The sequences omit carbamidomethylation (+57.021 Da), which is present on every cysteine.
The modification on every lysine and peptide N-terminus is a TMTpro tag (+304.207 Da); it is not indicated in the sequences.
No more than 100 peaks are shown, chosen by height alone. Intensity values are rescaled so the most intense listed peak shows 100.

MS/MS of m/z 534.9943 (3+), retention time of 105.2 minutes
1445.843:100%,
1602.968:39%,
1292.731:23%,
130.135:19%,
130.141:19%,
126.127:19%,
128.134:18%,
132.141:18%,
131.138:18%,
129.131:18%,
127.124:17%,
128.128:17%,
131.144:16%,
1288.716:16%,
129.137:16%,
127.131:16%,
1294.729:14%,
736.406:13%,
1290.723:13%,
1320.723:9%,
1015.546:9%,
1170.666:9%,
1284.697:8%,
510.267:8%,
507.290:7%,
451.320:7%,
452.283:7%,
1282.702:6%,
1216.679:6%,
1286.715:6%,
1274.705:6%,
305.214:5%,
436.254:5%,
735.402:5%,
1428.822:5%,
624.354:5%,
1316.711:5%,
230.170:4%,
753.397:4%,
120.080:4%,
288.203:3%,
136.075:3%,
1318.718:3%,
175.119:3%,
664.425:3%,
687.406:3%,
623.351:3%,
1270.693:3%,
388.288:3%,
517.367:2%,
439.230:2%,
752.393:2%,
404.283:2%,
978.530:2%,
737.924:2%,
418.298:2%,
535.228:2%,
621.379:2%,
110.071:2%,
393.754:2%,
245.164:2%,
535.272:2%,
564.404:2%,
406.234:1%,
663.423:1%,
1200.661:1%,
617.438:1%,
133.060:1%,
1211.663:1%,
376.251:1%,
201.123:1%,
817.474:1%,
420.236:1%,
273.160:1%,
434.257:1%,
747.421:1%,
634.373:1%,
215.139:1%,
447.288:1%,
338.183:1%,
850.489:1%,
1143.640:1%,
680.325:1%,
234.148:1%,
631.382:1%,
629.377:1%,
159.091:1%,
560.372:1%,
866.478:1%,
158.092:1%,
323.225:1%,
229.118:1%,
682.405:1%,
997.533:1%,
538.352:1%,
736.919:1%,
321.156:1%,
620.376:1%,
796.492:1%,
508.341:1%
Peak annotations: -
Best hit: unknown

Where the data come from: This one is from Mus musculus. The sample: material: chondrocytes; extract: total protein (unenriched); fraction: 06. Protein digestion was performed with trypsin. MS instrument: Orbitrap Fusion Lumos.